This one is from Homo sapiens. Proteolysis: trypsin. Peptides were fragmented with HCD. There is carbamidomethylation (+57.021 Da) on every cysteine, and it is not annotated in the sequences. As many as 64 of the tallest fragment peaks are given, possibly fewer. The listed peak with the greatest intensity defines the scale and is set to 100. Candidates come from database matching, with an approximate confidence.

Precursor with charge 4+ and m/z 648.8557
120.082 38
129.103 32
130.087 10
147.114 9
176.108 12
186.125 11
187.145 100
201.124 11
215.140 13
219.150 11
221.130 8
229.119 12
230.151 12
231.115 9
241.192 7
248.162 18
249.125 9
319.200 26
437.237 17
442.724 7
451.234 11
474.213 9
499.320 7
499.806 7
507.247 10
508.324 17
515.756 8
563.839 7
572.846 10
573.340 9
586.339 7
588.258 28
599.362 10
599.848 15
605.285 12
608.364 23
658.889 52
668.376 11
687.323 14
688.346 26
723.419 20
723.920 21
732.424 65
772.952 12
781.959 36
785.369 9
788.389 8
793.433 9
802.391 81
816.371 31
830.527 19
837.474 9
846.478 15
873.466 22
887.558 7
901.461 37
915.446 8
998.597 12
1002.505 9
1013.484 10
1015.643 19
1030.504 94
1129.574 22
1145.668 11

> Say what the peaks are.
- y1 +K, 147.11
- y2 +T, 248.16
- y3 +A, 319.20
- y8, 830.53
- y10 +GK, 1015.64
- y10^2+, 508.32
- y11^2+ +E, 572.85
- y12^2+ +A, 608.36
- y13^2+ +T, 658.89
- y14^2+ +F, 732.42
- y15^2+ +V, 781.96
- y16^2+ +E, 846.48
- y22^3+, 793.43
- b2 +TI, 215.14
- b6, 688.35
- b7 +N, 802.39
- b8 +V, 901.46
- b8^2+, 451.23
- b9 +E, 1030.50
- b9^2+, 515.76
- b10 +V, 1129.57
- y1-H2O, 129.10
- y1-NH3, 130.09
- y2-H2O, 230.15
- y10-H2O^2+, 499.32
- y10-NH3^2+, 499.81
- y11-H2O^2+, 563.84
- y12-H2O^2+, 599.36
- y12-NH3^2+, 599.85
- y14-H2O^2+, 723.42
- y15-H2O^2+, 772.95
- y16-H2O^2+, 837.47
- b7-NH3, 785.37
- b8-NH3^2+, 442.72
- b9-NH3, 1013.48
- b9-NH3^2+, 507.25
- a2, 187.15
- a8, 873.47
- a9, 1002.51
- int. GK, 186.13
- int. VE-CO, 201.12
- int. FT-CO, 221.13
- int. VE, 229.12
- int. FT-H2O, 231.12
- int. FT, 249.13
- int. GRME, 474.21
- immonium F, 120.08
- y14-H2O^2+ isotope, 723.92

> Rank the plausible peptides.
TIGRMENVEVFTAEGKGRGLKATK (prob. 0.99)

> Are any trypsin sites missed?
Number missed: 4, directly after R4, K16, R18 and K21.

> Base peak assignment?
m/z 187.145: a2, the first 2 residues (TI), charge 1+, minus CO.